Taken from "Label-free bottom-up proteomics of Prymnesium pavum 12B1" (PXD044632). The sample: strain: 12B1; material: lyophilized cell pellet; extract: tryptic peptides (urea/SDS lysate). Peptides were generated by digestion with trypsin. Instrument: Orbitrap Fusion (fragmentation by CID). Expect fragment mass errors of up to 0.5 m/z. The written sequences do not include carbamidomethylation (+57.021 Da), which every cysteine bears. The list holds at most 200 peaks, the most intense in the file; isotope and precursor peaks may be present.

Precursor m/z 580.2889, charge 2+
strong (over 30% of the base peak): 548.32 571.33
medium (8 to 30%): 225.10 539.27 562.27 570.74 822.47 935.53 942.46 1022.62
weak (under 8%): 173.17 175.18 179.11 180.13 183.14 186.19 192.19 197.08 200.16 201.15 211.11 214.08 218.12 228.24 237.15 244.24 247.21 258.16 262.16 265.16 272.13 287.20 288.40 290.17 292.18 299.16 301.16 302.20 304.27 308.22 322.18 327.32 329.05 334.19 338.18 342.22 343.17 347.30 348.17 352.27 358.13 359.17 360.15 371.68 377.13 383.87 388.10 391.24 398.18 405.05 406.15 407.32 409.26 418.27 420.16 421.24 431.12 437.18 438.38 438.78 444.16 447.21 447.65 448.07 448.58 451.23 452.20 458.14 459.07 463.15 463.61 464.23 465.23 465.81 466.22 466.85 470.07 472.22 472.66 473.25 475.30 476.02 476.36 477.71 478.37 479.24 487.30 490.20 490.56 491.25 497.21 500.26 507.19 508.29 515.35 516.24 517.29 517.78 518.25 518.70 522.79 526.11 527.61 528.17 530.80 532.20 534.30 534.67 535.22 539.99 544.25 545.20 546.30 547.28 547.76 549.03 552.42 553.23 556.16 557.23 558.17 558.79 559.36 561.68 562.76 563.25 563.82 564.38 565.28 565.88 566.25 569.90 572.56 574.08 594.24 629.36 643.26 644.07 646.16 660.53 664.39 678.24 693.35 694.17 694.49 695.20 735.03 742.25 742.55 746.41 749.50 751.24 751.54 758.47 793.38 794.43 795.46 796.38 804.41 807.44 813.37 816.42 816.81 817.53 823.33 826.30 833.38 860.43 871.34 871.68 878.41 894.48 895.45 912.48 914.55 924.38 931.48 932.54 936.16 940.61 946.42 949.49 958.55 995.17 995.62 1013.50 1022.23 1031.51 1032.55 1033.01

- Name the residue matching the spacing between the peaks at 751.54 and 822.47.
  A gap of 70.93 fits alanine (A), residue mass 71.04.

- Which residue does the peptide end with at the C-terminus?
  It is lysine (K).

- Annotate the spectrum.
  218.12 = y2, 225.10 = b2, 338.18 = b3, 409.26 = b4, 418.27 = y4, 571.33 = precursor-H2O++, 751.54 = y7, 813.37 = b8, 822.47 = y8, 823.33 = y8 iso1, 924.38 = b9-H2O, 935.53 = y9, 942.46 = b9, 1013.50 = b10, 1022.62 = y10

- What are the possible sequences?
  - HSLASM(+15.99)VAEAK 99%